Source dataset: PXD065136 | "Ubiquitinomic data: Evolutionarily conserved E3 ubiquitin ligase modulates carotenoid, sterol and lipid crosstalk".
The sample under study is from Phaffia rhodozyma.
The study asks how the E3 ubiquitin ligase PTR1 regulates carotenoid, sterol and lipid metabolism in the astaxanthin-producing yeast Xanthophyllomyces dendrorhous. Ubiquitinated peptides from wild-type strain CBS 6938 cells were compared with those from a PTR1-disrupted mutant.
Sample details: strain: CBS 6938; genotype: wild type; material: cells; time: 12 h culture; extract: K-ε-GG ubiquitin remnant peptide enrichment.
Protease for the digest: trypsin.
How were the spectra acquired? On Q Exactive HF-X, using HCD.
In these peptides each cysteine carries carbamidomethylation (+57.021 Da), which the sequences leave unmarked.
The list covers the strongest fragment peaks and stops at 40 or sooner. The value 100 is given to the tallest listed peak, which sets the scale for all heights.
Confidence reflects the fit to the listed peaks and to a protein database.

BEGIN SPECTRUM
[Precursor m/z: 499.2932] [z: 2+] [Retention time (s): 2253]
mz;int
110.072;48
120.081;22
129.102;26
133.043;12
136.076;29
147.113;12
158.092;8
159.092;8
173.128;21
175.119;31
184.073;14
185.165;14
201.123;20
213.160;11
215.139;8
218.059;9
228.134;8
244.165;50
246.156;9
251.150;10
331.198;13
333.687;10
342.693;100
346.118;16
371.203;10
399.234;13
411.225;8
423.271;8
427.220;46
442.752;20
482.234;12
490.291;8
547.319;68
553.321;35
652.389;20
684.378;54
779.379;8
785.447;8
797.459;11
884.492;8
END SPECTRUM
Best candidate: LSIHGTTLR
Confidence in the match: confident
Mods: none
Molecular formula: C43H76N14O13
Intensity explained: 51%
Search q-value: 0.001
Protein's organism: Phaffia rhodozyma
Residues whose order the peaks leave open: G5-L8
Peak assignments: y1 (175.12) | y5 (547.32) | y6 (684.38) | y6²⁺ (342.69) | y7 (797.46) | y7²⁺ (399.23) | y8 (884.49) | y8²⁺ (442.75) | b2 (201.12) | y1-NH3 (158.09) | y6-H2O²⁺ (333.69) | a2 (173.13) | internal TL (215.14) | internal IH (251.15) | imm H (110.07)